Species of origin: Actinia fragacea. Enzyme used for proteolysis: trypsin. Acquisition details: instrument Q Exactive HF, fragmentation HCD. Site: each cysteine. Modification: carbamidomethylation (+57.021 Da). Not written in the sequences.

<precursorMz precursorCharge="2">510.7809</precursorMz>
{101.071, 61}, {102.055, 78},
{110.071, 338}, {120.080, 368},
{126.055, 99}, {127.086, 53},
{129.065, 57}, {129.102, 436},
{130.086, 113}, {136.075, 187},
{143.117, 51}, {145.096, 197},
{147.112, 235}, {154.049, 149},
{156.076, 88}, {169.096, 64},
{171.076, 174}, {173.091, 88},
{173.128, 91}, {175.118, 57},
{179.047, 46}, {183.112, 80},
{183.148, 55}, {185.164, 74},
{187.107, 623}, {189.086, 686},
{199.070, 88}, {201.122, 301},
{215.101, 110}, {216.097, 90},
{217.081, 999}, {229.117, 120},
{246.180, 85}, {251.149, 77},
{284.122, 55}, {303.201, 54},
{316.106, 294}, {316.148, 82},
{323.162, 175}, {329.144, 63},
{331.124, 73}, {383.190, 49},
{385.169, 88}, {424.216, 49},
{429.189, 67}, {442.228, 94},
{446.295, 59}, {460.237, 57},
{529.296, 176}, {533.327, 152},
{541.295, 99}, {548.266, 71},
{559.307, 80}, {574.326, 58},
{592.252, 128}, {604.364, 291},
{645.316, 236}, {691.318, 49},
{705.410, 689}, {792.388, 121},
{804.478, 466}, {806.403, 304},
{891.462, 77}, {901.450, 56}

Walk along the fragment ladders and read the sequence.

Taking the precursor at m/z 510.7809 with its charge of 2+, we get a neutral mass of 1019.547 Da.

y series, C-terminal end first, starting from the mass of water plus a proton (19.018):
y1 147.112: +128.094 = K
y2 246.180: +99.068 = V
y4 446.295: +200.115 = maybe L/I + S, or T + V; order not shown
y5 533.327: +87.032 = S
y6 604.364: +71.037 = A
y7 705.410: +101.046 = T
y8 804.478: +99.068 = V
Intact peptide (MH+) less the final y ion: 216.08 = maybe D + T, or E + S; order not shown

Series: b; read from: N-terminus; start: a proton (1.007):
b2 217.081: +216.074 = maybe D + T, or E + S; order not shown
b3 316.148: +99.067 = V

What the steps support is <216.074>VTAS<200.115>VK; they leave the rest open.

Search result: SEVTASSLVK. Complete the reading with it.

The gap of 216.074 is SE, calculated 216.075.
The gap of 200.115 is SL, calculated 200.116.
Total: 1019.550 Da calculated, 1019.547 Da from the precursor.

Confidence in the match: very high
Peaks accounted for: immonium E at 102.055 | y1-18 at 129.102 | y1-17 at 130.086 | y1 at 147.112 | a2 at 189.086 | b2-18 at 199.070 | b2 at 217.081 | y2 at 246.180 | b3 at 316.148 | y4 at 446.295 | y5 at 533.327 | y6 at 604.364 | y7 at 705.410 | y8 at 804.478